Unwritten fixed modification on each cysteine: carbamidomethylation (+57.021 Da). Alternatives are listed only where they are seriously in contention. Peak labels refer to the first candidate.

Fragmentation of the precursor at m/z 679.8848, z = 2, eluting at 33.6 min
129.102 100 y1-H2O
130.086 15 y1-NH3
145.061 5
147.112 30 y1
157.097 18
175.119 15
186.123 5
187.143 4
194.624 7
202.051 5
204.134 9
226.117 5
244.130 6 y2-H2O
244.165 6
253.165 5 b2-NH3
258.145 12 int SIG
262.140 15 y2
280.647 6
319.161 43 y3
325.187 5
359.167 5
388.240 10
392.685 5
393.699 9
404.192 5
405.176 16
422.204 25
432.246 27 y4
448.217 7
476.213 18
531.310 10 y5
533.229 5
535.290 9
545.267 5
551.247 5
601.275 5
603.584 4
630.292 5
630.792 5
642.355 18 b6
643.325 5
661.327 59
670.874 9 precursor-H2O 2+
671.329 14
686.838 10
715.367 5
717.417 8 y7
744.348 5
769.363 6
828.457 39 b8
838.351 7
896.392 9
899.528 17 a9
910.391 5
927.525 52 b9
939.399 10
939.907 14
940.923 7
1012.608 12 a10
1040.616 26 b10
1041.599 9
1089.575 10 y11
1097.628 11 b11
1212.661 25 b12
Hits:
1. LRSIGDSVVIGDK: confident
Theoretical neutral mass: 1357.7565 Da; Precursor mass error: -1.1 ppm; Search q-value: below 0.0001

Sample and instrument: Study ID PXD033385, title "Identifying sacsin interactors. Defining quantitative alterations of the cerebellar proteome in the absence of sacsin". Organisms in this study: Homo sapiens and Mus musculus. The sample: strain: C57BL/6; material: cerebellum; genotype: Sacs knockout; extract: whole tissue lysate (8 M urea); method: Orbitrap Exploris 480. The enzyme used for digestion was trypsin. Fragmentation | HCD.